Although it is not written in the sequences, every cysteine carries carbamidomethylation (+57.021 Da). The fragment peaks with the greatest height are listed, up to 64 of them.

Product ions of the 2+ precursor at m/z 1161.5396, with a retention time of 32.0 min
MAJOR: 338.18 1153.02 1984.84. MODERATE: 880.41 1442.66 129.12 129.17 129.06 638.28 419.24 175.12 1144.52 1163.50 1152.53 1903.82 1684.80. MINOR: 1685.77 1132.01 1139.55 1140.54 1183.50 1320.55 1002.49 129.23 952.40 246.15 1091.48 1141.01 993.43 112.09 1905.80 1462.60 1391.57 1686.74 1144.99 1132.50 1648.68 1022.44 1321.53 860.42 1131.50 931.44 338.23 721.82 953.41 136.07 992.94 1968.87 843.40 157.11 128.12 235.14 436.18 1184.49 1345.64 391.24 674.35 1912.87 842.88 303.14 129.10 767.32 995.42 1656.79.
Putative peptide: VYRPSAWAAHGMDIEGQDYR - highly likely
Mods: none | Chemical formula: C102H148N30O31S | Mass error: -0.0 ppm | Observed mass: 2321.065 Da
Identified fragments: 112.09 is R-NH3 immonium, 136.07 is Y immonium, 157.11 is y1-H2O, 175.12 is y1, 235.14 is a2, 338.18 is y2, 391.24 is a3, 419.24 is b3, 436.18 is y3-NH3, 638.28 is y5, 674.35 is b6, 721.82 is b13++, 767.32 is y6, 842.88 is b15++, 843.40 is b7-NH3, 860.42 is b7, 880.41 is y7, 952.40 is y17++, 992.94 is b18++, 995.42 is y8, 1002.49 is b9, 1139.55 is b10, 1152.53 is p-H2O++, 1153.02 is p-NH3++, 1183.50 is y10, 1320.55 is y11, 1391.57 is y12, 1442.66 is b13, 1462.60 is y13, 1648.68 is y14, 1684.80 is b15, 1903.82 is y17

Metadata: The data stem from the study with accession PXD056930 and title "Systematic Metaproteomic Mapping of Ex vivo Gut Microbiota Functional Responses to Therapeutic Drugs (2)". Recorded for this sample: organism: human gut metagenome; material: feces (ex vivo cultured gut microbiota). The peptides result from digestion with trypsin. Instrument: Orbitrap Exploris 480, HCD.